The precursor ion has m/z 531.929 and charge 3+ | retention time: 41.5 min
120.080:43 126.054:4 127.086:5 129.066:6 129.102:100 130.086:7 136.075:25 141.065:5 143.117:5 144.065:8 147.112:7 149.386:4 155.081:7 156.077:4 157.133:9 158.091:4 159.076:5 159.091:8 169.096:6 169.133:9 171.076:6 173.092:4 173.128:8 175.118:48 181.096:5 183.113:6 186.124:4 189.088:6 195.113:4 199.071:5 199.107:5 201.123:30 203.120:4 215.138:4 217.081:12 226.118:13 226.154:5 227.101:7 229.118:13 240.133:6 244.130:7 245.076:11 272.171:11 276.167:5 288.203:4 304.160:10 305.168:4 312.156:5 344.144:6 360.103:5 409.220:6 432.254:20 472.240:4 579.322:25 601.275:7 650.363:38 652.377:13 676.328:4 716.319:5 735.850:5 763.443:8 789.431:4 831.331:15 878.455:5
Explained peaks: 175.118 is y(1), 120.080 is immonium F, 650.363 is y(5), 579.322 is y(4), 432.254 is y(3), 831.331 is b(7), 226.118 is b(2)-H2O, 304.160 is y(2), 763.443 is y(6), 227.101 is b(2)-NH3, 244.130 is b(2), 601.275 is b(5), 344.144 is internal DLD, 360.103 is internal DED, 716.319 is b(6), 158.091 is y(1)-NH3, 472.240 is b(4)
Best match: KDLDEDDLAFKER (confidence 99%)
Calculated mass: 1592.7682 Da
Intensity explained: 38%
Bond coverage: 10 of 12
Precursor neutral mass: 1592.765 Da
Order not fixed by the main ion series: K1-D2, L3-D4

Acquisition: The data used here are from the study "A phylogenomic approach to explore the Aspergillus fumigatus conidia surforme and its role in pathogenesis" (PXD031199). Trypsin shaving of 1e9 conidia for 5 min at 37 C, filtered, acidified, dried; nanoLC (C18, 90 min gradient) on Q Exactive HF, Top15 DDA, positive mode. Proteolytic enzyme: trypsin. Data were collected on Q Exactive HF.